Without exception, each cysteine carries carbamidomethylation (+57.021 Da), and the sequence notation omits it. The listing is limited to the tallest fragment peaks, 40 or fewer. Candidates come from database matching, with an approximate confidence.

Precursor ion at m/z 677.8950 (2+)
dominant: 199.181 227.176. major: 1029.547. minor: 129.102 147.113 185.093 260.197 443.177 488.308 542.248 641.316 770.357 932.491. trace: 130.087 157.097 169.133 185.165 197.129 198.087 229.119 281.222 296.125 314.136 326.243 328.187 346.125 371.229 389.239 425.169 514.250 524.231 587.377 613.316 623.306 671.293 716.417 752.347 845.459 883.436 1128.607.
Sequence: ILVPSEEVVEIK (secure)
Modifications: none
Formula: C62H107N13O20
Calculated mass: 1353.7755 Da
Mass error: -0.1 ppm
Bonds covered: 10 of 11
From protein: Transcription termination/antitermination protein NusG (nusG, Q0K601)
Location: 54-65
Neutral mass: 1353.775 Da
Order not fixed by the main ion series: none
Peak identities: 227.18 -> b2 | 199.18 -> a2 | 1029.55 -> y9 | 542.25 -> int. PSEEV | 443.18 -> int. PSEE | 932.49 -> y8 | 147.11 -> y1 | 260.20 -> y2 | 641.32 -> int. PSEEVV | 488.31 -> y4 | 129.10 -> y1-H2O | 185.09 -> int. PS | 157.10 -> int. PS-CO | 314.14 -> int. PSE | 130.09 -> y1-NH3 | 1128.61 -> y10 | 326.24 -> b3 | 296.13 -> int. PSE-H2O | 845.46 -> y7 | 371.23 -> y3-H2O | 587.38 -> y5 | 389.24 -> y3 | 169.13 -> int. VP-CO | 229.12 -> int. EV | 716.42 -> y6 | 328.19 -> int. EVV | 197.13 -> int. VP | 346.13 -> int. SEE

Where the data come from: The sample originates from Cupriavidus necator H16. Recorded for this sample: strain: Re2058/pCB113 (derived from H16); material: promoter pull-down eluate from crude protein extract; medium: mineral salts medium with canola oil and urea; treatment: promoter DNA pull-down. The proteins were cleaved with trypsin. The instrument was Q Exactive HF. Where isotope peaks gave a fragment's charge, it was converted to its singly charged m/z.